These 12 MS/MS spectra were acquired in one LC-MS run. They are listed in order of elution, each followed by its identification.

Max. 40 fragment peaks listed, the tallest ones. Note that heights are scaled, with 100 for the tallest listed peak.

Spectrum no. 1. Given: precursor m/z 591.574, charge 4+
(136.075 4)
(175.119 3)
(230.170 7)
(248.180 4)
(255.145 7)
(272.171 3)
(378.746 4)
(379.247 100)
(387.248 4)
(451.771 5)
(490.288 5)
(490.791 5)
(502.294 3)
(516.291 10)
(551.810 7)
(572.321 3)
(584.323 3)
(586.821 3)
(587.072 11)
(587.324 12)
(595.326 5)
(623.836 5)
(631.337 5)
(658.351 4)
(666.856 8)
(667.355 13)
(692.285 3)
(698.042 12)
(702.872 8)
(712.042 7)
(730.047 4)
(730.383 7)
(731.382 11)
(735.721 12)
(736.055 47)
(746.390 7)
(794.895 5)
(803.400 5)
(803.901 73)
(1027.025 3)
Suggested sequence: [+229.1629]-GK[+229.1629]EEEASGSASDAGK[+229.1629]PR (confidence 99%)
Elemental formula: C90[13C]12H170N25[15N]3O35
Share of listed intensity explained: 73%
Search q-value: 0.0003
Source protein: Putative SCP160 protein (CTHT_0044100, G0S906)
Annotated peaks:
| m/z | ion |
|---|---|
| 379.247 | y_5 2+ |
| 803.901 | b_12 2+ |
| 667.355 | b_9 2+ |
| 587.324 | precursor-H2O 4+ M+1 |
| 698.042 | b_15 3+ |
| 731.382 | y_13 2+ |
| 587.072 | precursor-H2O 4+ |
| 516.291 | b_5 2+ |
| 702.872 | b_10 2+ |
| 666.856 | y_12 2+ |
| 230.170 | intact tag |
| 551.810 | b_6 2+ |
| 746.390 | b_11 2+ |
| 255.145 | y_2-NH3 |
| 794.895 | b_12-H2O 2+ |
| 451.771 | b_4 2+ |
| 595.326 | b_7 2+ |
| 623.836 | b_8 2+ |
| 631.337 | y_11 2+ |
| 387.248 | b_3 2+ |
| 658.351 | b_9-H2O 2+ |
| 272.171 | y_2 |
| 175.119 | y_1 |

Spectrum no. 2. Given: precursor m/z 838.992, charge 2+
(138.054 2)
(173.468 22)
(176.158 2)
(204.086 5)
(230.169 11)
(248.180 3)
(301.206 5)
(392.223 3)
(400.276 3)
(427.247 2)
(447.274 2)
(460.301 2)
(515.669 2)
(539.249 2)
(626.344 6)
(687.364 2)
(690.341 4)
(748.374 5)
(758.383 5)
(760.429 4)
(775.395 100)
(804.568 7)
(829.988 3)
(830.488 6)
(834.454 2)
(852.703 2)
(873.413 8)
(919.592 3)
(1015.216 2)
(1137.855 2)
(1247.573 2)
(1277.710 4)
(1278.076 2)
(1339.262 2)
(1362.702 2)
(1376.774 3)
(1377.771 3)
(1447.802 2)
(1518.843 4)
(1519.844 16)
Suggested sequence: [+229.1629]-AVGEGDDAK[+229.1629]K[+229.1629] (confidence 90%)
Elemental formula: C64[13C]12H128N15[15N]3O23
Share of listed intensity explained: 22%
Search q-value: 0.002
Source protein: MYND-type domain-containing protein (CTHT_0062990, G0SE98)
Annotated peaks:
| m/z | ion |
|---|---|
| 230.169 | intact tag |
| 873.413 | b_7 |
| 804.568 | y_3 |
| 830.488 | precursor-NH3 2+ |
| 301.206 | b_1 |
| 758.383 | b_6 |
| 1277.710 | y_8 |
| 400.276 | b_2 |
| 919.592 | y_4 |
| 1377.771 | y_9 M+1 |
| 1376.774 | y_9 |
| 829.988 | precursor-H2O 2+ |

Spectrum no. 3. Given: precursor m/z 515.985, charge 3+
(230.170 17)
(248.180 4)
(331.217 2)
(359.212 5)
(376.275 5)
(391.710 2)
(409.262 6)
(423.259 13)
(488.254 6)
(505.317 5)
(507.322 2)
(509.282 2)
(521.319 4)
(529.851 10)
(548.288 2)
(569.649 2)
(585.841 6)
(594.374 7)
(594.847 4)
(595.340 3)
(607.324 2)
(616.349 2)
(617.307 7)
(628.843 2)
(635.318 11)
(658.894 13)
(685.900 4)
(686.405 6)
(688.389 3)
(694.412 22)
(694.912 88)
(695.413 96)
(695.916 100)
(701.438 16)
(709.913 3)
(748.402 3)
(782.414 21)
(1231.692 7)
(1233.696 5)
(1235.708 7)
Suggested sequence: [+229.1629]-EEK[+229.1629]PVEK[+229.1629] (confidence 99%)
Elemental formula: C61[13C]12H123N12[15N]3O20
Share of listed intensity explained: 18%
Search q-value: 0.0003
Source protein: AMP-activated protein kinase glycogen-binding domain-containing protein (CTHT_0046280, G0S9L1)
Annotated peaks:
| m/z | ion |
|---|---|
| 230.170 | intact tag |
| 701.438 | y_4 |
| 423.259 | b_3 2+ |
| 529.851 | y_5 2+ |
| 594.374 | y_6 2+ |
| 585.841 | b_6 2+ |
| 488.254 | b_2 |
| 376.275 | y_1 |
| 505.317 | y_2 |
| 359.212 | b_1 |
| 521.319 | b_5 2+ |
| 331.217 | a_1 |

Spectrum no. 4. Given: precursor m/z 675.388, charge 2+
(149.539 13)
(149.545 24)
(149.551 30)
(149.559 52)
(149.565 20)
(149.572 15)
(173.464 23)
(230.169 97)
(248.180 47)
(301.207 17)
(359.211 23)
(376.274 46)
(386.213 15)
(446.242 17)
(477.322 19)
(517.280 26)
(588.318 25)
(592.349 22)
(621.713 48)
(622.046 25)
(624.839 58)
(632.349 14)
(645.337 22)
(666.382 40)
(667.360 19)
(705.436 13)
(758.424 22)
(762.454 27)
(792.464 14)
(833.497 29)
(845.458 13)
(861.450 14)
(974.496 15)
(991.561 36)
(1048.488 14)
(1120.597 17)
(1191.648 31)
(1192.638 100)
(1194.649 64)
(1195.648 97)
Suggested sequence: [+229.1629]-ESAAGLSEK[+229.1629] (confidence 99%)
Elemental formula: C52[13C]8H102N12[15N]2O20
Share of listed intensity explained: 37%
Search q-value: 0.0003
Source protein: Major facilitator superfamily (MFS) profile domain-containing protein (CTHT_0003630, G0RZN8)
Annotated peaks:
| m/z | ion |
|---|---|
| 230.169 | intact tag |
| 376.274 | y_1 |
| 666.382 | precursor-H2O 2+ |
| 991.561 | y_8 |
| 833.497 | y_6 |
| 762.454 | y_5 |
| 517.280 | b_3 |
| 588.318 | b_4 |
| 359.211 | b_1 |
| 592.349 | y_3 |
| 645.337 | b_5 |
| 758.424 | b_6 |
| 446.242 | b_2 |
| 974.496 | b_8 |
| 705.436 | y_4 |
| 845.458 | b_7 |

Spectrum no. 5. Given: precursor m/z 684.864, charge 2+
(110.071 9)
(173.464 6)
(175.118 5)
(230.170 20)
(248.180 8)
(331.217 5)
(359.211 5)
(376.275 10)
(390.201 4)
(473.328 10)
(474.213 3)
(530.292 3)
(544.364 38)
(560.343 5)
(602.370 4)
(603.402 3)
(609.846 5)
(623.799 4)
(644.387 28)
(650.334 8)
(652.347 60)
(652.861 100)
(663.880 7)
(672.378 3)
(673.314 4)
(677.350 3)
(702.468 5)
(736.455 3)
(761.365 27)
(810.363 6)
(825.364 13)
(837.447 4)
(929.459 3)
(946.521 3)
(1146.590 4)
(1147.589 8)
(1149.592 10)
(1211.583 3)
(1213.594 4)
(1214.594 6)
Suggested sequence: [+229.1629]-EM[+15.9949]GFDPAK[+229.1629] (confidence 90%)
Elemental formula: C55[13C]8H99N11[15N]2O18S
Share of listed intensity explained: 27%
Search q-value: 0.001
Source protein: C2H2-type domain-containing protein (CTHT_0063690, G0SEG7)
Annotated peaks:
| m/z | ion |
|---|---|
| 544.364 | y_3 |
| 761.365 | b_5-CH4SO |
| 230.170 | intact tag |
| 825.364 | b_5 |
| 376.275 | y_1 |
| 359.211 | b_1 |
| 331.217 | a_1 |
| 946.521 | y_7-CH4SO |
| 929.459 | b_7-CH4SO |

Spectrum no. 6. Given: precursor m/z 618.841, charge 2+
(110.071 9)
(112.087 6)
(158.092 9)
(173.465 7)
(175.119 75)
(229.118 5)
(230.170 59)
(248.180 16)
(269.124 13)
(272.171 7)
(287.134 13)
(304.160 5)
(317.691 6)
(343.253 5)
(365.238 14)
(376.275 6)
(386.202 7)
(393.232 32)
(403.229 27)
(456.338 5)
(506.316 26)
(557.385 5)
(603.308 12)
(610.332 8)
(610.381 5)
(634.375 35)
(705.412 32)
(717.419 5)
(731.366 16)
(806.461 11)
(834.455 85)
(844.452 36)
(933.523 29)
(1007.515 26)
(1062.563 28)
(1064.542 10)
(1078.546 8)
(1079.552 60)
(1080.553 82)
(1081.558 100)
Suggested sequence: [+229.1629]-YLQAEVER (confidence 99%)
Elemental formula: C52[13C]4H90N13[15N]O17
Share of listed intensity explained: 60%
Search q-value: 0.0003
Source protein: Small ribosomal subunit protein uS5m (CTHT_0005690, G0RY75)
Annotated peaks:
| m/z | ion |
|---|---|
| 834.455 | b_5 |
| 175.119 | y_1 |
| 230.170 | intact tag |
| 844.452 | y_7 |
| 634.375 | b_3 |
| 393.232 | b_1 |
| 705.412 | b_4 |
| 933.523 | b_6 |
| 1062.563 | b_7 |
| 403.229 | y_3 |
| 506.316 | b_2 |
| 731.366 | y_6 |
| 365.238 | a_1 |
| 287.134 | y_2-NH3 |
| 603.308 | y_5 |
| 806.461 | a_5 |
| 158.092 | y_1-NH3 |
| 610.332 | precursor-NH3 2+ |
| 386.202 | y_3-NH3 |
| 112.087 | imm. R-NH3 |
| 229.118 | int(EV) |
| 304.160 | y_2 |

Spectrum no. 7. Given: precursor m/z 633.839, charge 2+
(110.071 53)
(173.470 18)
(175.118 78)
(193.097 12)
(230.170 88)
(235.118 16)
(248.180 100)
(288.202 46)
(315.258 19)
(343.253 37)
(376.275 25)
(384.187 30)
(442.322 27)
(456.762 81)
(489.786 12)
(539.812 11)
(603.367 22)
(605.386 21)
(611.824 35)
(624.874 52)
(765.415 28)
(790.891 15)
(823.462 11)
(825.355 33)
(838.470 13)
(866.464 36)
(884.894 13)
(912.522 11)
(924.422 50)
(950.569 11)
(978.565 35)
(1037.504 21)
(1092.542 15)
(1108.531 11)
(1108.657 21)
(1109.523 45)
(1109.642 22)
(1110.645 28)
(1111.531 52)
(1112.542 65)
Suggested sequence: [+229.1629]-LVYC[+57.0215]TPER (confidence 99%)
Elemental formula: C53[13C]4H92N13[15N]O16S
Share of listed intensity explained: 35%
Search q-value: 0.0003
Source protein: Glutamate decarboxylase (CTHT_0015750, G0S226)
Annotated peaks:
| m/z | ion |
|---|---|
| 230.170 | intact tag |
| 175.118 | y_1 |
| 924.422 | y_7 |
| 343.253 | b_1 |
| 866.464 | b_5 |
| 825.355 | y_6 |
| 384.187 | y_3-NH3 |
| 765.415 | b_4 |
| 442.322 | b_2 |
| 605.386 | b_3 |
| 315.258 | a_1 |
| 838.470 | a_5 |

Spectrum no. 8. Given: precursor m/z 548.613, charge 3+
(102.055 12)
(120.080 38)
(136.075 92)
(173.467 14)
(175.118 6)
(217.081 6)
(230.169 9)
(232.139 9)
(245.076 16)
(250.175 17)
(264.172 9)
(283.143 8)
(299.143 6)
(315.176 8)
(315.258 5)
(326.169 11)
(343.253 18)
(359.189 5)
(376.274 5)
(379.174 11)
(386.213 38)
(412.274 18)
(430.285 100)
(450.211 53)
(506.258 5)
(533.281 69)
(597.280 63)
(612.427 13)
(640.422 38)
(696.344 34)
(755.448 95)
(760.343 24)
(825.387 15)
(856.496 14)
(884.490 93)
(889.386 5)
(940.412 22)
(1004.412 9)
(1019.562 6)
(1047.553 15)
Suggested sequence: [+229.1629]-LSPLDEYFAM[+15.9949]GR (confidence 99%)
Elemental formula: C71[13C]4H115N16[15N]O22S
Share of listed intensity explained: 94%
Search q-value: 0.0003
Source protein: 5-methyltetrahydropteroyltriglutamate--homocysteine S-methyltransferase (CTHT_0023250, G0S4R4)
Annotated peaks:
| m/z | ion |
|---|---|
| 430.285 | b_2 |
| 755.448 | b_5 |
| 884.490 | b_6 |
| 136.075 | imm. Y |
| 533.281 | y_5-CH4SO |
| 597.280 | y_5 |
| 450.211 | y_4 |
| 120.080 | imm. F |
| 640.422 | b_4 |
| 386.213 | y_4-CH4SO |
| 696.344 | y_6-CH4SO |
| 760.343 | y_6 |
| 940.412 | y_8-CH4SO |
| 412.274 | b_2-H2O |
| 343.253 | b_1 |
| 245.076 | int(DE) |
| 1047.553 | b_7 |
| 825.387 | y_7-CH4SO |
| 856.496 | a_6 |
| 612.427 | a_4 |
| 102.055 | imm. E |
| 379.174 | y_3 |
| 326.169 | int(PLD) |
| 1004.412 | y_8 |
| 230.169 | intact tag |
| 232.139 | y_2 |
| 315.176 | y_3-CH4SO |
| 1019.562 | a_7 |
| 299.143 | y_5 2+ |
| 175.118 | y_1 |
| 217.081 | int(DE-CO) |
| 315.258 | a_1 |
| 889.386 | y_7 |

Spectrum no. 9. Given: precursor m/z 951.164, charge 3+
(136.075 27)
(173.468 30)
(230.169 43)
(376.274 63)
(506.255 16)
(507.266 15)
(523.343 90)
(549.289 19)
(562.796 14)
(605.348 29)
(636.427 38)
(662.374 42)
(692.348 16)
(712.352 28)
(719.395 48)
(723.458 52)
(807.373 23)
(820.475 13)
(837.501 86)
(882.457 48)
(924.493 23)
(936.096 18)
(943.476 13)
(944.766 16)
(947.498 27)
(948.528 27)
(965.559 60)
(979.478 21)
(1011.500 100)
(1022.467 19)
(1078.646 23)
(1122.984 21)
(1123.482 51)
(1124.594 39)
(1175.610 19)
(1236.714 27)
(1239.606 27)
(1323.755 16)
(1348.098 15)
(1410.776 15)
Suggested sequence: [+229.1629]-M[+15.9949]TALGYEIDTTSSGTLQNSLFK[+229.1629] (confidence 99%)
Elemental formula: C119[13C]8H205N27[15N]2O42S
Share of listed intensity explained: 69%
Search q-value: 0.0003
Source protein: RNB domain-containing protein (CTHT_0027950, G0S7F4)
Annotated peaks:
| m/z | ion |
|---|---|
| 1011.500 | b_7 |
| 523.343 | y_2 |
| 837.501 | y_5 |
| 376.274 | y_1 |
| 965.559 | y_6 |
| 723.458 | y_4 |
| 719.395 | b_5 |
| 882.457 | b_6 |
| 230.169 | intact tag |
| 662.374 | b_4 |
| 636.427 | y_3 |
| 1239.606 | b_9 |
| 947.498 | b_7-CH4SO |
| 136.075 | imm. Y |
| 1236.714 | y_9 |
| 948.528 | y_6-NH3 |
| 1078.646 | y_7 |
| 1175.610 | b_9-CH4SO |
| 549.289 | b_3 |
| 1323.755 | y_10 |
| 1410.776 | y_11 |
| 820.475 | y_5-NH3 |

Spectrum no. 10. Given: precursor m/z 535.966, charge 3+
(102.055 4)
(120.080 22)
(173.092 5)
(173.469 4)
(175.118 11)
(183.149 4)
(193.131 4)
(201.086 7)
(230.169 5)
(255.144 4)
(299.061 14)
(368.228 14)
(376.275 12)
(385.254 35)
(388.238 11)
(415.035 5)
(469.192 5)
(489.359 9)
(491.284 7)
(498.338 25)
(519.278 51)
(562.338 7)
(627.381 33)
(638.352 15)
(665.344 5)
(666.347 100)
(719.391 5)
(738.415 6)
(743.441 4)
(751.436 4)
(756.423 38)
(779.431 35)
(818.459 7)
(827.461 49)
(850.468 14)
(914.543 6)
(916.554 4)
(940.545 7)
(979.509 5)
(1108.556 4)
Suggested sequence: [+229.1629]-ASMFLAEELPIR (confidence 99%)
Elemental formula: C70[13C]4H121N16[15N]O20S
Share of listed intensity explained: 84%
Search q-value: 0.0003
Source protein: Protein-serine/threonine kinase (CTHT_0013820, G0S1J5)
Annotated peaks:
| m/z | ion |
|---|---|
| 666.347 | b_4 |
| 519.278 | b_3 |
| 827.461 | y_7 |
| 756.423 | y_6 |
| 385.254 | y_3 |
| 779.431 | b_5 |
| 627.381 | y_5 |
| 498.338 | y_4 |
| 120.080 | imm. F |
| 638.352 | a_4 |
| 850.468 | b_6 |
| 368.228 | y_3-NH3 |
| 175.118 | y_1 |
| 388.238 | b_2 |
| 940.545 | y_8 |
| 201.086 | int(AE) |
| 491.284 | a_3 |
| 738.415 | y_6-H2O |
| 979.509 | b_7 |
| 173.092 | int(AE-CO) |
| 230.169 | intact tag |
| 193.131 | y_3 2+ |
| 1108.556 | b_8 |
| 102.055 | imm. E |
| 751.436 | a_5 |

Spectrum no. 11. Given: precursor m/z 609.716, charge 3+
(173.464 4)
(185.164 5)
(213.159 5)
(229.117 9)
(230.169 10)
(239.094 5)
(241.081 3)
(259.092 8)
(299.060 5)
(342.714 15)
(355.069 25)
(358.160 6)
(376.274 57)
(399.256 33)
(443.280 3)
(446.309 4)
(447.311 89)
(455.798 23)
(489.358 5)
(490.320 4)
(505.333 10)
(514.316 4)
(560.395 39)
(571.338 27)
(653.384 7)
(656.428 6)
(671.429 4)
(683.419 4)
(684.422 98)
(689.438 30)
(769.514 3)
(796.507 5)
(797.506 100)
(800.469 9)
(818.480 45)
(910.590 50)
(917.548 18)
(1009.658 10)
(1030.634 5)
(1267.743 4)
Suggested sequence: [+229.1629]-GGVAGLILVEELAK[+229.1629] (confidence 99%)
Elemental formula: C78[13C]8H149N17[15N]2O23
Share of listed intensity explained: 81%
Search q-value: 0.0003
Source protein: Putative fructosyl amino acid protein (CTHT_0042710, G0SAL5)
Annotated peaks:
| m/z | ion |
|---|---|
| 797.506 | b_7 |
| 684.422 | b_6 |
| 447.311 | y_2 |
| 376.274 | y_1 |
| 910.590 | b_8 |
| 818.480 | y_5 |
| 560.395 | y_3 |
| 689.438 | y_4 |
| 571.338 | b_5 |
| 917.548 | y_6 |
| 1009.658 | b_9 |
| 230.169 | intact tag |
| 229.117 | int(VE) |
| 800.469 | y_5-H2O |
| 259.092 | int(EE) |
| 656.428 | a_6 |
| 358.160 | int(VEE) |
| 185.164 | int(LV-CO) |
| 213.159 | int(LV) |
| 1030.634 | y_7 |
| 671.429 | y_4-H2O |
| 1267.743 | b_11 |
| 514.316 | b_4 |
| 769.514 | a_7 |
| 241.081 | int(EE-H2O) |
| 443.280 | b_3 |

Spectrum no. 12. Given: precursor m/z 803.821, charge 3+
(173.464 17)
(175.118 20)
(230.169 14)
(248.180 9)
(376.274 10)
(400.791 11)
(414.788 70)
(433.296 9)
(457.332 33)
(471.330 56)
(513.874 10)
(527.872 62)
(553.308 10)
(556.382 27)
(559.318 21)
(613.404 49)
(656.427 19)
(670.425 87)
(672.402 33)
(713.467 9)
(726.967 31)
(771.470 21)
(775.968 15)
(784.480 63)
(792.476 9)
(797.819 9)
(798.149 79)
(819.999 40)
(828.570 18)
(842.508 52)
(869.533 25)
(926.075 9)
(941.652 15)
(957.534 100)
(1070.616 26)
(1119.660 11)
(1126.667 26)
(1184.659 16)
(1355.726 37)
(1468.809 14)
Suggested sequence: [+229.1629]-K[+229.1629]LQILGNNIDAVLAAIER (confidence 99%)
Elemental formula: C102[13C]8H191N27[15N]2O30
Share of listed intensity explained: 85%
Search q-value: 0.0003
Source protein: Exocyst complex protein EXO70 (CTHT_0034090, G0S641)
Annotated peaks:
| m/z | ion |
|---|---|
| 957.534 | y_9 |
| 670.425 | b_8 2+ |
| 798.149 | precursor-NH3 3+ |
| 414.788 | b_3 2+ |
| 784.480 | b_10 2+ |
| 527.872 | b_5 2+ |
| 471.330 | b_4 2+ |
| 842.508 | y_8 |
| 613.404 | b_7 2+ |
| 819.999 | b_11 2+ |
| 1355.726 | y_13 |
| 672.402 | y_6 |
| 726.967 | b_9 2+ |
| 556.382 | b_6 2+ |
| 1070.616 | y_10 |
| 869.533 | b_12 2+ |
| 559.318 | y_5 |
| 771.470 | y_7 |
| 175.118 | y_1 |
| 828.570 | b_3 |
| 1184.659 | y_11 |
| 775.968 | b_10-NH3 2+ |
| 941.652 | b_4 |
| 230.169 | intact tag |
| 1468.809 | y_14 |
| 926.075 | b_13 2+ |
| 797.819 | precursor-H2O 3+ |

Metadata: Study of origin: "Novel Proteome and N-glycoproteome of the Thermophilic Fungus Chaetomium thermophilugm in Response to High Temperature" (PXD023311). The sample comes from Thermochaetoides thermophila. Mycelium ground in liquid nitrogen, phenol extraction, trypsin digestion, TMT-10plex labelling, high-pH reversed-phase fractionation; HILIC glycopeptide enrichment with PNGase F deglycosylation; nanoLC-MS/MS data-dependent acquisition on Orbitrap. Recorded for this sample: strain: CGMCC 3.17990; material: mycelium; medium: CCM medium; time: 3 days growth; temperature: 30, 50 and 55 °C mixed in one TMT set; fraction: 8. The digest was prepared with trypsin. Fragmentation by HCD; spectra measured on Q Exactive Plus.